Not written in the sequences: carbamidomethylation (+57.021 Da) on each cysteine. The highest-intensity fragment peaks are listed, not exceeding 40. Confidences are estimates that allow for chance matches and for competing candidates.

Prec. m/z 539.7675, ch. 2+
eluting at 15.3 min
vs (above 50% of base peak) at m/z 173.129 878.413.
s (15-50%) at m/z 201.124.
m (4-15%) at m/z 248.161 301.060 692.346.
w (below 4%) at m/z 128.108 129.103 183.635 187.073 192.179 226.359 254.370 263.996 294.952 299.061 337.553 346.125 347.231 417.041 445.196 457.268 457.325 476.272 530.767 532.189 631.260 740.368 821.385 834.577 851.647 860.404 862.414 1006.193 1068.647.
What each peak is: 248.161 -> y(2)+ +TK; 347.231 -> y(3)+ +V; 476.272 -> y(4)+ +E; 692.346 -> y(6)+ +TD; 821.385 -> y(7)+ +E; 878.413 -> y(8)+ +G; 201.124 -> b(2)+ +SI; 129.103 -> y(1)-H2O+; 860.404 -> y(8)-H2O+; 173.129 -> a(2)+; 530.767 -> prec-H2O++; 187.073 -> internal GE; 346.125 -> internal ETD; 445.196 -> internal TDEV
Top candidate: SIGETDEVTK
Assignment confidence: high, 99%
Alternatives: none found
Mods: none | Chemical formula: C44H75N11O20 | Precursor error: +1.4 ppm | Explained intensity: 85% | Precursor neutral mass: 1077.520 Da

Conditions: Source species: Homo sapiens. The method of fragmentation was HCD.